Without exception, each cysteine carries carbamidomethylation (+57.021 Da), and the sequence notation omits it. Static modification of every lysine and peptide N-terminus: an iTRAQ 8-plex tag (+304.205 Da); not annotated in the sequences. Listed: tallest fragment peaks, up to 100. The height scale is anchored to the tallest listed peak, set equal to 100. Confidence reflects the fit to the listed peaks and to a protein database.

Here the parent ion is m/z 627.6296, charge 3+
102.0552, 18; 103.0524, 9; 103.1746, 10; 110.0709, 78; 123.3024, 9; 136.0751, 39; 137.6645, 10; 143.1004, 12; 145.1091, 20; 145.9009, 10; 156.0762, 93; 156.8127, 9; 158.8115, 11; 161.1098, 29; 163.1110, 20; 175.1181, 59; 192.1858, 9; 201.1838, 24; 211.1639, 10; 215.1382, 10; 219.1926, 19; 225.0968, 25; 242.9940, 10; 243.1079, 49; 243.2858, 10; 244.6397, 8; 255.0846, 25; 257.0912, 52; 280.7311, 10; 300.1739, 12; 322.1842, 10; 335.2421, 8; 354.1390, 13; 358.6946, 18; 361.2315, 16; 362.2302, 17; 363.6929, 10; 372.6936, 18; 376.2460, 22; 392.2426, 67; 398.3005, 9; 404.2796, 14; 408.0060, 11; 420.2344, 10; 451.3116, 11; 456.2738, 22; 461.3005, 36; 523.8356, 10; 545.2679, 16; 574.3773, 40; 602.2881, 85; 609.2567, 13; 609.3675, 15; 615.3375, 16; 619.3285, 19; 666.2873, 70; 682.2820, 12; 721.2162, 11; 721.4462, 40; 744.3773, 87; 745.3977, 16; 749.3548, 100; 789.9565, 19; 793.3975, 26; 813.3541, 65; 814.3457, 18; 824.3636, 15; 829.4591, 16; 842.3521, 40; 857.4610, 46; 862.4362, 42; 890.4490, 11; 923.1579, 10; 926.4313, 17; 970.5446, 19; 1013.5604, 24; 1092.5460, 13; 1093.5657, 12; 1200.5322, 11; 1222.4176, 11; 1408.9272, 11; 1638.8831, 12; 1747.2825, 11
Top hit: SPS[Phospho]GEIIFGGETM[Oxidation]R
Assignment confidence: 95%
Close rivals: nothing close
Modifications: phosphorylation on S3 and oxidation on M13
Formula: C70[13C]7H126N20[15N]O29PS
Bonds covered: 7 of 13
Observed mass: 1879.867 Da
Assignments: y7-CH4SO at 749.35; b5-H3PO4 at 744.38; y6-CH4SO at 602.29; y6 at 666.29; b1 at 392.24; y7 at 813.35; y1 at 175.12; b6-H3PO4 at 857.46; y8-CH4SO at 862.44; b5 at 842.35; a2 at 461.30; b7-H3PO4 at 970.54; y7+i at 814.35; imm E at 102.06; y8 at 926.43; y5-CH4SO at 545.27; b4-H3PO4 at 615.34; b5-H2O at 824.36; y5 at 609.26

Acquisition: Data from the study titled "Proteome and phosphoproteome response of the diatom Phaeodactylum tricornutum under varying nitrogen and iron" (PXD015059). Material from Phaeodactylum tricornutum was analysed. Conditions of this sample: material: cells; fraction: fraction 2. MS/MS acquired on LTQ Orbitrap Velos.